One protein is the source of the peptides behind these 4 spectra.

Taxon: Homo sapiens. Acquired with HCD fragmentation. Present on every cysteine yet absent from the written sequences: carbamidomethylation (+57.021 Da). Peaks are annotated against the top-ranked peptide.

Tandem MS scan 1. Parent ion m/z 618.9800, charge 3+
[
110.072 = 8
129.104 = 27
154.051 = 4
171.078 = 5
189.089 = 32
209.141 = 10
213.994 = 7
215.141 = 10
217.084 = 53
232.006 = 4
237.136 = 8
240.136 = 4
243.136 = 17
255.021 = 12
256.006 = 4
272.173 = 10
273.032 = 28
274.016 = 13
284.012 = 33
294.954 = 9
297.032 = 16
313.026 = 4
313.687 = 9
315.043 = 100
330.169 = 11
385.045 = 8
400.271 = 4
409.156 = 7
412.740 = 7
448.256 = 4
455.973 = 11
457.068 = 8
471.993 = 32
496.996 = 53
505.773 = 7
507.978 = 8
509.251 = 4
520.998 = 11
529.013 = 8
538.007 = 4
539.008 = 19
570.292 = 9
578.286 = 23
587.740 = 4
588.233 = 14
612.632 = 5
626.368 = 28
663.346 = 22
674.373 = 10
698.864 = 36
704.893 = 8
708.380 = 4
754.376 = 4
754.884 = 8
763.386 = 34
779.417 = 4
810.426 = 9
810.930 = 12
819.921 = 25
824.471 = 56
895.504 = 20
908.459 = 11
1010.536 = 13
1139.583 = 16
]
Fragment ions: {"a2": 189.089, "internal-EI-CO": 215.141, "b2": 217.084, "internal-EI": 243.136, "y2": 272.173, "y5++": 313.687, "b3": 330.169, "y3": 400.271, "y7++": 412.740, "y8++": 448.256, "y9++": 505.773, "y10++": 570.292, "y5": 626.368, "y12++": 663.346, "y13++": 698.864, "y14-H2O++": 754.376, "y14-H2O++ iso1": 754.884, "y14++": 763.386, "y15-H2O++": 810.930, "y15++": 819.921, "y7": 824.471, "y8": 895.504, "y9": 1010.536, "y10": 1139.583}
Candidate peptides:
1) SEIEASVEDAPTPEKPR, high, 99%

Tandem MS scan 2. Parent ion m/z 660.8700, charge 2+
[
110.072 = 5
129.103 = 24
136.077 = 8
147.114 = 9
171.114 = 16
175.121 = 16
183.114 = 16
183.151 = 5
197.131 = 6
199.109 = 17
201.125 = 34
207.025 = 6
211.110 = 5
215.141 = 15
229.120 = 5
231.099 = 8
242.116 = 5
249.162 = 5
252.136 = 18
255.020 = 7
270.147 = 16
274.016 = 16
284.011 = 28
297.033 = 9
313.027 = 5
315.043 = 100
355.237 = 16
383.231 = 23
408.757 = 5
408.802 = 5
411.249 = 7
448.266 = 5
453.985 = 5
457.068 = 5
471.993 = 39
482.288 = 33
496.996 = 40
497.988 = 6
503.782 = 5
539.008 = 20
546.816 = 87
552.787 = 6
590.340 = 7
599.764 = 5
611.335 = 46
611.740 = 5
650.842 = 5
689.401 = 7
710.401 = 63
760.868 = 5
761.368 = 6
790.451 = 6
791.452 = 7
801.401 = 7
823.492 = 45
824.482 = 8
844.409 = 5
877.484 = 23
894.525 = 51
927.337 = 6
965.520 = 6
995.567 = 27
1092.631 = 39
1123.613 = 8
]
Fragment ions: {"imm H": 110.072, "internal-PT-CO": 171.114, "y1": 175.121, "internal-VP": 197.131, "internal-PT": 199.109, "a2": 201.125, "b2-H2O": 211.110, "b2": 229.120, "internal-PTA-H2O": 252.136, "internal-PTA": 270.147, "internal-PTAL": 383.231, "y3": 411.249, "y4": 482.288, "y10++": 546.816, "b6": 611.335, "y7": 823.492, "y8-NH3": 877.484, "y8": 894.525, "y9": 995.567, "y10": 1092.631}
Candidate peptides:
1) EVPTALVEAHVR, high, 99%

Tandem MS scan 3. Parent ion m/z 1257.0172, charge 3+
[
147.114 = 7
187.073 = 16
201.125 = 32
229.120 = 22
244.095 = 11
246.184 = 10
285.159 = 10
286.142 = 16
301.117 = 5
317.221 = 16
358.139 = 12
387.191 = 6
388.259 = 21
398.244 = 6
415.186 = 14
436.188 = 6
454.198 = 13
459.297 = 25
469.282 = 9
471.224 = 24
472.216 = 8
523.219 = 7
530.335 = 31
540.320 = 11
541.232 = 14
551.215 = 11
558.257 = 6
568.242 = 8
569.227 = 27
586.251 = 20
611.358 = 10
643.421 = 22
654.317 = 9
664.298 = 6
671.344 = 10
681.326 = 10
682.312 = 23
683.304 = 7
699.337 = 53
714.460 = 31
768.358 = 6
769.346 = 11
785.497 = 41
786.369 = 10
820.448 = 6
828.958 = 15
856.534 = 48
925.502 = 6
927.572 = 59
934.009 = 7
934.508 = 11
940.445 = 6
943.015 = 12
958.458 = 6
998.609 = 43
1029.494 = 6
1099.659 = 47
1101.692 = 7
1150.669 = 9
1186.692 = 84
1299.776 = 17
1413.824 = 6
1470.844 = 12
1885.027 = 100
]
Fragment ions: {"y1": 147.114, "internal-EG": 187.073, "internal-LS": 201.125, "internal-EV": 229.120, "internal-GEG": 244.095, "y2": 246.184, "internal-GNL": 285.159, "internal-DIG": 286.142, "internal-EGN": 301.117, "y3": 317.221, "internal-GEGN": 358.139, "y4": 388.259, "internal-DIGE": 415.186, "y5": 459.297, "internal-EGER": 472.216, "y6": 530.335, "y7": 643.421, "y8": 714.460, "y9": 785.497, "y19-NH3++": 820.448, "y19++": 828.958, "y10": 856.534, "y11": 927.572, "b16-H2O++": 934.009, "b16-NH3++": 934.508, "b16++": 943.015, "y12": 998.609, "y13": 1099.659, "y14": 1186.692, "y15": 1299.776, "y16": 1413.824, "y17": 1470.844, "b16": 1885.027}
Candidate peptides:
1) KEVVESEGERKTKVERDIGEGNLSTAAAAALAAAAVK, high, 99%

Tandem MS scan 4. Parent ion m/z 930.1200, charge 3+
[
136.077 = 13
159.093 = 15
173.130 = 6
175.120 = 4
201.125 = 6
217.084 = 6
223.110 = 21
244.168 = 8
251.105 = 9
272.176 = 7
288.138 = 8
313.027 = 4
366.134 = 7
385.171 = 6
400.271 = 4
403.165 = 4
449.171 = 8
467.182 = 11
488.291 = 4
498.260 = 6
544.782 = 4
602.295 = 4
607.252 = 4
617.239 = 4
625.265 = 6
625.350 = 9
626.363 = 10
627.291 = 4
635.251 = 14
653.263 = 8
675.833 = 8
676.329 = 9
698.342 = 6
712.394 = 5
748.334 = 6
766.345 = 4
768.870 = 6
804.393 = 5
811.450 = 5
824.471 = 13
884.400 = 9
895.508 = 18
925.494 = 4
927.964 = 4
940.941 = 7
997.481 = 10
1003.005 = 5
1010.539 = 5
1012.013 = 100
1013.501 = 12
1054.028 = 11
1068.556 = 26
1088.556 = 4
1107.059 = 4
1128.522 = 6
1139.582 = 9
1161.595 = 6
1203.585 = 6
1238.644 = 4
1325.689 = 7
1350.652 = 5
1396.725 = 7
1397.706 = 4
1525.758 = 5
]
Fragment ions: {"imm Y": 136.077, "imm W": 159.093, "y1": 175.120, "internal-DT": 217.084, "a2": 223.110, "b2": 251.105, "y2": 272.176, "internal-TW": 288.138, "b3": 366.134, "y3": 400.271, "internal-DTW": 403.165, "b4-H2O": 449.171, "b4": 467.182, "internal-PASEI": 498.260, "a5": 625.265, "y5": 626.363, "b5-H2O": 635.251, "b5": 653.263, "b6-H2O": 748.334, "b6": 766.345, "y7": 824.471, "y8": 895.508, "y17++": 927.964, "y19-H2O++": 1003.005, "y9": 1010.539, "y19++": 1012.013, "y20++": 1068.556, "y10": 1139.582, "y21++": 1161.595, "y11": 1238.644, "y12": 1325.689, "y13": 1396.725, "y14": 1525.758}
Candidate peptides:
1) SYDTWIPASEIEASVEDAPTPEKPR, high, 99%

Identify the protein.
SWI/SNF complex subunit SMARCC2 (SMARCC2, Q8TAQ2).

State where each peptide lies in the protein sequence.
SYDTWIPASEIEASVEDAPTPEKPR (211-235), SEIEASVEDAPTPEKPR (219-235), EVPTALVEAHVR (706-717), KEVVESEGERKTKVERDIGEGNLSTAAAAALAAAAVK (836-872).

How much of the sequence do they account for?
Coverage = 74/1214 residues = 6%.